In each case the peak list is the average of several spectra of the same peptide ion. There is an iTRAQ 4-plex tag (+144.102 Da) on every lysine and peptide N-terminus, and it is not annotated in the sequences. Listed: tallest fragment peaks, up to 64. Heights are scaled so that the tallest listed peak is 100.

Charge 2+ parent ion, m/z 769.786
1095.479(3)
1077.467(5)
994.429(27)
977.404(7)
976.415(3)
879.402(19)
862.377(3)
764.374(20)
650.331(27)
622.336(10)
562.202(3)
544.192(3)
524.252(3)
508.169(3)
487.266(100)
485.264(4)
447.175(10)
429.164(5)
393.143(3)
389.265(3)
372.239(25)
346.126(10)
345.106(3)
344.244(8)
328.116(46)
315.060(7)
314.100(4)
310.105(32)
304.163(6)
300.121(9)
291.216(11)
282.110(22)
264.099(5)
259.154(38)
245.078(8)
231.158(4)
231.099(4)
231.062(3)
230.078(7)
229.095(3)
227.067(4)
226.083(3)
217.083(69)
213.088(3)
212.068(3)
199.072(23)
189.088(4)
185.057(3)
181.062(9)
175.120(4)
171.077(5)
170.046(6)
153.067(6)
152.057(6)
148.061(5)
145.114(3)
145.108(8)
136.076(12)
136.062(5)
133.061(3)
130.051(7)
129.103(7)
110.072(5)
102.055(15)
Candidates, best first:
#1 NIDYNDDTES[Phospho]E	near certain
Chemical formula: C56[13C]3H88N14[15N]O31P | Calculated monoisotopic mass: 1537.5579 Da | Bond coverage: 10 of 10
Assigned peaks: immonium E at 102.055; y1-H2O at 130.051; immonium Y at 136.076; whole tag at 145.108; y1 at 148.061; internal TE-H2O at 213.088; y2-H3PO4 at 217.083; internal ND at 230.078; internal DD at 231.062; internal TE at 231.099; a1 at 231.158; b1 at 259.154; y2 at 315.060; a2 at 344.244; internal NDD at 345.106; y3-H3PO4 at 346.126; b2 at 372.239; internal DYN at 393.143; y4-H3PO4 at 447.175; b3 at 487.266; internal DYND at 508.169; y5-H3PO4 at 562.202; a4 at 622.336; b4 at 650.331; b5 at 764.374; b6-NH3 at 862.377; b6 at 879.402; b7-H2O at 976.415; b7-NH3 at 977.404; b7 at 994.429; b8-H2O at 1077.467; b8 at 1095.479

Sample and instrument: Sample source (organism): Plasmodium falciparum. MS2 fragmentation method: HCD.